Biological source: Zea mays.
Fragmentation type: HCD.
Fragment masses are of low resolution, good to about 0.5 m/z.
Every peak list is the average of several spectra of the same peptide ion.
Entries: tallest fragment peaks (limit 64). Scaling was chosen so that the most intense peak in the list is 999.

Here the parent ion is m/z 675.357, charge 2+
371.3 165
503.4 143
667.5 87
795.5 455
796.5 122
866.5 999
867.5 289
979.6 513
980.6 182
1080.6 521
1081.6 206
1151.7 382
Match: TPATLAEYTLNR (99%)
Chemical formula: C59H96N16O20; Calculated monoisotopic mass: 1348.6987 Da; Matched intensity: 98%; Bond coverage: 6 of 11
Labelled peaks: 503.4 [y4+], 795.5 [y6+], 866.5 [y7+], 979.6 [y8+], 1080.6 [y9+], 1151.7 [y10+], 371.3 [b4+], 796.5 [y6+ iso1], 867.5 [y7+ iso1], 980.6 [y8+ iso1], 1081.6 [y9+ iso1]